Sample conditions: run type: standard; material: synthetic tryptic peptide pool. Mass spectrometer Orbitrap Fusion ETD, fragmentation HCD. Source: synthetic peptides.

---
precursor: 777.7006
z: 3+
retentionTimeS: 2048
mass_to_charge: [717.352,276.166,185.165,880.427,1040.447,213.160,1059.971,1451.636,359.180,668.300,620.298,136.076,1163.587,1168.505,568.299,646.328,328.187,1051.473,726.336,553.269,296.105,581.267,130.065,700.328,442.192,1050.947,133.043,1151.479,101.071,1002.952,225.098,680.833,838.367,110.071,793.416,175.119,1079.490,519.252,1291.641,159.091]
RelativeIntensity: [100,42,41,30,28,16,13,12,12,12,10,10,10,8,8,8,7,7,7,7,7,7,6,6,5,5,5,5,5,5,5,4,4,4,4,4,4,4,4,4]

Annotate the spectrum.
175.119  y1 +R
276.166  y2 +T
519.252  y4 +QD
620.298  y5 +T
717.352  y6 +P
359.180  y6^2
1040.447  y8 +C[Carbamidomethyl]Y
1168.505  y9 +Q
838.367  y13^2
1059.971  y17^2
213.160  b2 +VL
328.187  b3 +D
793.416  b7
1163.587  b10 +SPW
1291.641  b11 +Q
646.328  b11^2
726.336  b12^2 +C[Carbamidomethyl]
700.328  y6-17
1151.479  y9-17
185.165  a2
225.098  int. HS
442.192  int. PTQD
101.071  Q immonium
110.071  H immonium
133.043  C(cam) immonium
136.076  Y immonium
159.091  W immonium

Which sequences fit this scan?
- VLDSLQHSPWQC[Carbamidomethyl]YPTQDTR [near certain]

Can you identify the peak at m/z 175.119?
The peak at m/z 175.119 belongs to y1, i.e. the last residue (R), charge 1+.

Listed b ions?
b2, b3, b7, b10, b11 and b12.

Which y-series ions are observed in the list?
y1, y2, y4, y5, y6, y8, y9, y13 and y17.

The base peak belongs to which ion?
m/z 717.352 represents y6, namely the last 6 residues (PTQDTR), charge 1+.